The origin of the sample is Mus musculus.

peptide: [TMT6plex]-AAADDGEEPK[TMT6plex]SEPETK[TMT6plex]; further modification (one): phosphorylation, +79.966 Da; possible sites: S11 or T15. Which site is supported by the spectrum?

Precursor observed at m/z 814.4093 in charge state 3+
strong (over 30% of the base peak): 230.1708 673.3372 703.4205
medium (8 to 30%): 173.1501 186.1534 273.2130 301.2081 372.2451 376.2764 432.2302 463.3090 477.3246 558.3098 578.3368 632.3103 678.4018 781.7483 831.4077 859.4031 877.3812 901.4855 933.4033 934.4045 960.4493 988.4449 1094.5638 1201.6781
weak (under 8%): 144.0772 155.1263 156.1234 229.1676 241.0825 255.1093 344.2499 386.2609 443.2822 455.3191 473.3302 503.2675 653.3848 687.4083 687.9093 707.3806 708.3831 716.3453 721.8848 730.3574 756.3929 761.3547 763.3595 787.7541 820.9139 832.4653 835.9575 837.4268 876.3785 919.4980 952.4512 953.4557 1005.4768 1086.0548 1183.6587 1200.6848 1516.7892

y2 at 477.3246, y4 at 703.4205 and y5 at 832.4653: consistent with S11, not with T15. The site is S11, and the peptide is written [TMT6plex]-AAADDGEEPK[TMT6plex]S[Phospho]EPETK[TMT6plex].

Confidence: 0.99
Peak assignments:
230.1708,cleaved tag
273.2130,a1
301.2081,b1
344.2499,a2
372.2451,b2
376.2764,y1
443.2822,b3
455.3191,internal PK[TMT6plex]
477.3246,y2
558.3098,b4
673.3372,b5
678.4018,y8-98^2
703.4205,y4
721.8848,b10^2
730.3574,b6
756.3929,b11-98^2
781.7483,parent-98^3
820.9139,b12-98^2
831.4077,a7
832.4653,y5
835.9575,y11-98^2
859.4031,b7
901.4855,y6-98
960.4493,a8
988.4449,b8